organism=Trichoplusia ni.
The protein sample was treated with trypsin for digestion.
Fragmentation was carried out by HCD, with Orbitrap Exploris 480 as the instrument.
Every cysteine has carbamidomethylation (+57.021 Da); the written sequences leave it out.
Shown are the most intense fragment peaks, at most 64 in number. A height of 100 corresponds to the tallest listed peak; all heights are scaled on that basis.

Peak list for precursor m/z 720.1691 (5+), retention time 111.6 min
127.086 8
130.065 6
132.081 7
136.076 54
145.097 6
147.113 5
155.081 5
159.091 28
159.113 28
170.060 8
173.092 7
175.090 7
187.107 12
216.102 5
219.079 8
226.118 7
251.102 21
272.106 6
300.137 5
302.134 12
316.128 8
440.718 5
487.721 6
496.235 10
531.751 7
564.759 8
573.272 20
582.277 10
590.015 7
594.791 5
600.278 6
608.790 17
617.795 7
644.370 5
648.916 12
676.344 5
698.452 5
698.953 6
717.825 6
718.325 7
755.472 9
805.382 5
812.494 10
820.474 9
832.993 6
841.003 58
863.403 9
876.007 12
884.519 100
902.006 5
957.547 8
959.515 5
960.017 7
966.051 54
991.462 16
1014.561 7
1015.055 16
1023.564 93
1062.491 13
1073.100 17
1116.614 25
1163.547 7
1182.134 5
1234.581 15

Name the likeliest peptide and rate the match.
WEYRDLQATAMSVDYSGNNVLLAGRRWLAIK [0.90]

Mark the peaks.
- y1, 147.113
- y11(2+), 648.916
- y12(2+), 698.452
- y13(2+), 755.472
- y14(2+), 812.494
- y15(2+), 841.003
- y16(2+), 884.519
- y16(3+), 590.015
- y17(2+), 966.051
- y17(3+), 644.370
- y18(2+), 1023.564
- y19(2+), 1073.100
- y20(2+), 1116.614
- y21(2+), 1182.134
- b2, 316.128
- b6, 863.403
- b7, 991.462
- b7(2+), 496.235
- b8, 1062.491
- b8(2+), 531.751
- b9, 1163.547
- b9(2+), 582.277
- b10, 1234.581
- b10(2+), 617.795
- y16-NH3(2+), 876.007
- y17-NH3(2+), 957.547
- y18-H2O(2+), 1014.561
- y18-NH3(2+), 1015.055
- b7-NH3(2+), 487.721
- b9-H2O(2+), 573.272
- b10-H2O(2+), 608.790
- b12-H2O(2+), 717.825
- b12-NH3(2+), 718.325
- int AT-CO, 145.097
- int AT-H2O, 155.081
- int SV-CO, 159.113
- int AT, 173.092
- int SV, 187.107
- int MS, 219.079
- int YS, 251.102
- int SVD, 302.134
- immonium Y, 136.076
- immonium W, 159.091
- y12(2+) 13C, 698.953